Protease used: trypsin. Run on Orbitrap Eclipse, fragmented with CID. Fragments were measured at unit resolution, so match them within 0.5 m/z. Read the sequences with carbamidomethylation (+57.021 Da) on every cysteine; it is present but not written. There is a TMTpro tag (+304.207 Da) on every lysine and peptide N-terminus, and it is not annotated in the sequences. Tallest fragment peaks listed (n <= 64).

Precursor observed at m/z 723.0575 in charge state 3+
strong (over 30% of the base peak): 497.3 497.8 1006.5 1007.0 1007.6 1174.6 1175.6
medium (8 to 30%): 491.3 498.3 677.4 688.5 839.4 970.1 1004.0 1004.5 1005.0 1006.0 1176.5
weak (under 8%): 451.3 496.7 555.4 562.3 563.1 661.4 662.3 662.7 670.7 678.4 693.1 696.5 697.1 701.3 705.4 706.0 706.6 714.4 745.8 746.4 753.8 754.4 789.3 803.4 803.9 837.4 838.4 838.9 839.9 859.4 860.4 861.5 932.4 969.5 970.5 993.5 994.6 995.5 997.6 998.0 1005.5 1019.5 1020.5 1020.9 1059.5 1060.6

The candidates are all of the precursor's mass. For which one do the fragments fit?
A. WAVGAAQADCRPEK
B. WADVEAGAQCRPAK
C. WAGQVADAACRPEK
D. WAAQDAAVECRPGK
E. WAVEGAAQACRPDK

WAVGAAQADCRPEK, listed as A.

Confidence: 99%
Matched peaks: {"y1": 451.3, "b1": 491.3, "y5++": 497.3, "b3": 661.4, "b3 13C": 662.3, "y3": 677.4, "y3 13C": 678.4, "y12++": 803.4, "y13++": 839.4, "b7-H2O": 970.5, "y5": 993.5, "b9": 1174.6}